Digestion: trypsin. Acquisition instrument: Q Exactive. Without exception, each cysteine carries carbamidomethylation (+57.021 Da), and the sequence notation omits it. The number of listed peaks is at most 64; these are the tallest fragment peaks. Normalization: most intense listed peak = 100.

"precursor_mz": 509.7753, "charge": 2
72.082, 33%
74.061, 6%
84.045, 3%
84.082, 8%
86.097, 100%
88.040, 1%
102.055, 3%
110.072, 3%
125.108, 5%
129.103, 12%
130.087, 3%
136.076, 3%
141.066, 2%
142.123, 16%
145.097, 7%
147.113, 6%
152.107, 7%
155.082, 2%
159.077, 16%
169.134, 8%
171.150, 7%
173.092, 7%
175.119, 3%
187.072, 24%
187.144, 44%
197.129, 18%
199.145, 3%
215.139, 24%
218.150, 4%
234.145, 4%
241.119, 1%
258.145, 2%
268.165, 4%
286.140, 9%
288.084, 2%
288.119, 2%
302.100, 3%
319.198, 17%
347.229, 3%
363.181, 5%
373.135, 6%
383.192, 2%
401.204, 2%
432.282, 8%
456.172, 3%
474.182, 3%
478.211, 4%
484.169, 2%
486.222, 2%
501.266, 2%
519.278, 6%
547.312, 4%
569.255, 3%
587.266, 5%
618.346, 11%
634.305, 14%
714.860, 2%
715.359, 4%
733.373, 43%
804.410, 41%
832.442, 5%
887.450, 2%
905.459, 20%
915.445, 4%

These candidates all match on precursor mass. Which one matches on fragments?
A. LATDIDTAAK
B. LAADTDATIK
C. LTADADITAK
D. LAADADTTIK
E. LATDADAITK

C.

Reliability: 99%
Fragment matches: imm T at 74.061, imm K-NH3 at 84.082, imm L/I at 86.097, imm D at 88.040, y1-H2O at 129.103, y1-NH3 at 130.087, int(TA-CO) at 145.097, y1 at 147.113, int(TA-H2O) at 155.082, int(AD-CO) at 159.077, int(TA) at 173.092, int(AD) at 187.072, a2 at 187.144, b2-H2O at 197.129, b2 at 215.139, y2 at 218.150, b3-H2O at 268.165, int(TAD) at 288.119, int(DAD) at 302.100, y3 at 319.198, int(ADAD) at 373.135, b4-H2O at 383.192, b4 at 401.204, y4 at 432.282, parent-NH3²⁺ at 501.266, y5 at 547.312, b6-H2O at 569.255, b6 at 587.266, y6 at 618.346, y7-H2O at 715.359, y7 at 733.373, y8 at 804.410, y9-H2O at 887.450, y9 at 905.459